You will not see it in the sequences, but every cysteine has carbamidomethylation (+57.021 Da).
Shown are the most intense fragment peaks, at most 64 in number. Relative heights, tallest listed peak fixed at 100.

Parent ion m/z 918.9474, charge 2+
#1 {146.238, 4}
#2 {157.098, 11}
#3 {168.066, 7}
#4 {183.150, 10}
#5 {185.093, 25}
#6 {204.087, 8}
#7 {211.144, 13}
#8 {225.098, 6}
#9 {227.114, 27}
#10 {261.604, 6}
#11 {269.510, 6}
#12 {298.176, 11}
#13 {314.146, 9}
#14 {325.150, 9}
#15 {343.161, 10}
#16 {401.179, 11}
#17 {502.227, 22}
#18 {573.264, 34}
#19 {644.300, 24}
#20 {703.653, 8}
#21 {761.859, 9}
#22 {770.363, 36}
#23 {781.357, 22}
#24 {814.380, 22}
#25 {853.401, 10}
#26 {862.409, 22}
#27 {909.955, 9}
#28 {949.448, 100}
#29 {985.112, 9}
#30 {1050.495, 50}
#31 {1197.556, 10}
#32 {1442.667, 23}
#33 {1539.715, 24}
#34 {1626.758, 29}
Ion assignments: 227.114 is y2 +HA | 314.146 is y3 +S | 401.179 is y4 +S | 502.227 is y5 +T | 573.264 is y6 +A | 644.300 is y7 +A | 781.357 is y8 +H | 949.448 is y10 +PA | 1050.495 is y11 +T | 1197.556 is y12 +F | 1442.667 is y15 +SSA | 1539.715 is y16 +P | 770.363 is y16++ | 1626.758 is y17 +S | 862.409 is y18++ +P | 211.144 is b2 +IP | 298.176 is b3 +S | 853.401 is y18-H2O++ | 183.150 is a2 | 157.098 is PS-CO internal | 185.093 is PS internal | 225.098 is SH internal | 343.161 is PSSA internal
Candidate peptides:
1. IPSPSSAFTPAHAATSSHA: secure, 99%
PTMs: none; Chemical formula: C80H121N23O27; Theoretical neutral mass: 1835.8802 Da; Precursor error: +0.0 ppm; Protein's organism: Mus musculus

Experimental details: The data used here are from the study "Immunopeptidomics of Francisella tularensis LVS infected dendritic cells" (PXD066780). No protease was added before measurement. The peptides were measured on Q Exactive.